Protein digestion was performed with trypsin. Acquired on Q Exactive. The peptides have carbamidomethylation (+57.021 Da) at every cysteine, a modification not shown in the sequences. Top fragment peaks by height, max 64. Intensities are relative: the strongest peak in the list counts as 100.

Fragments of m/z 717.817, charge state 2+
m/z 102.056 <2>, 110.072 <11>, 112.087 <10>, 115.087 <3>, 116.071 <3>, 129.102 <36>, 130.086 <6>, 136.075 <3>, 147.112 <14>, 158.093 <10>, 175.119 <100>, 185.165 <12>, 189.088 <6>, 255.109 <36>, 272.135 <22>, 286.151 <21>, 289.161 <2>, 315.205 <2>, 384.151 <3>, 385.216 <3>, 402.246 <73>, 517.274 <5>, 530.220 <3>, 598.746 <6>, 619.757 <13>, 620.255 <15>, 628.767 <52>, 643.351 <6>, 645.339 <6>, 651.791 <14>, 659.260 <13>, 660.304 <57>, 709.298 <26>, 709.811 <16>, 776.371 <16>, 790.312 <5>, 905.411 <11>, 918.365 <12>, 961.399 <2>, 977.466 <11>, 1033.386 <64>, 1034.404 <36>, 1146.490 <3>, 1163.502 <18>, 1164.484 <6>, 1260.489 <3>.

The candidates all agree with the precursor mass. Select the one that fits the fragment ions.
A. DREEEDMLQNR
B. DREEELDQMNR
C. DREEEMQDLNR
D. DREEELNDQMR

Answer: C

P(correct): 0.99
Annotation:
y1	175.119
y2	289.161
y3	402.246
y4	517.274
y5	645.339
y6	776.371
y7	905.411
y9	1163.502
y10++	660.304
b2	272.135
b4	530.220
b5	659.260
b6	790.312
b7	918.365
b8	1033.386
y1-NH3	158.093
y3-NH3	385.216
y10-NH3++	651.791
b2-NH3	255.109
b3-NH3	384.151
prec-NH3++	709.298
int RE	286.151
immonium E	102.056
immonium R-NH3	112.087